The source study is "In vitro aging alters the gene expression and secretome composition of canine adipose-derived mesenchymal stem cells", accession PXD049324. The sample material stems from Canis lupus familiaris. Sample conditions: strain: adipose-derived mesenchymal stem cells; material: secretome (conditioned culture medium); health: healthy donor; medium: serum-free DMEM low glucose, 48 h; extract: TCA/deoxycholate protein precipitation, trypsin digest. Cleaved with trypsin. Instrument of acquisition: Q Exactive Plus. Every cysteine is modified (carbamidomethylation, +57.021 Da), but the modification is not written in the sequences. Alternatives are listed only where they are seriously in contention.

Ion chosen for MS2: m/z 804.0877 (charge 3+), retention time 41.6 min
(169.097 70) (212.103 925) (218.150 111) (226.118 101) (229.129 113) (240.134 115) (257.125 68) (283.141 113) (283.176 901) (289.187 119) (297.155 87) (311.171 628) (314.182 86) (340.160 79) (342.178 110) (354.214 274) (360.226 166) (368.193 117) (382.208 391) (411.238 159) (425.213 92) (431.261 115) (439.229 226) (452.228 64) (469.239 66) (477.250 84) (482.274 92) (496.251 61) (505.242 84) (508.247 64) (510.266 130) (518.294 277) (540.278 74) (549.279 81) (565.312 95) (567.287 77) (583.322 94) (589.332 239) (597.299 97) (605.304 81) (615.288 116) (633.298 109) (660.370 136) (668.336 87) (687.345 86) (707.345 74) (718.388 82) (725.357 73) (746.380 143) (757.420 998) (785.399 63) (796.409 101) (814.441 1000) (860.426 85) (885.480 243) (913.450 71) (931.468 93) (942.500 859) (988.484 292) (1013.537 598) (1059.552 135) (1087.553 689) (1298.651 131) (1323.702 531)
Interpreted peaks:
218.150 → y2 +AK
289.187 → y3 +A
360.226 → y4 +A
431.261 → y5 +A
518.294 → y6 +S
589.332 → y7 +A
660.370 → y8 +A
757.420 → y9 +P
814.441 → y10 +G
885.480 → y11 +A
942.500 → y12 +G
1013.537 → y13 +A
1323.702 → y17
505.242 → b6
633.298 → b8 +GA
746.380 → b9 +L
860.426 → b11 +GG
931.468 → b12 +A
988.484 → b13 +G
1087.553 → b14 +V
1298.651 → b17 +PGG
615.288 → b8-H2O
785.399 → b10-H2O
913.450 → b12-H2O
605.304 → a8
718.388 → a9
1059.552 → a14
169.097 → internal PA
212.103 → internal PGG
226.118 → internal AGP
240.134 → internal PAA
257.125 → internal AGAG
283.141 → internal GAGP
297.155 → internal AGPA
311.171 → internal GVPG
382.208 → internal PGGVA
439.229 → internal PGGVAG
469.239 → internal PAASAA
Candidates, best first:
1. YGAGGVGALGGAGVPGGVAGAGPAASAAAAK 99%
PTMs: none
Chemical formula: C104H168N32O34
Precursor mass error: +0.5 ppm
Matched intensity: 75%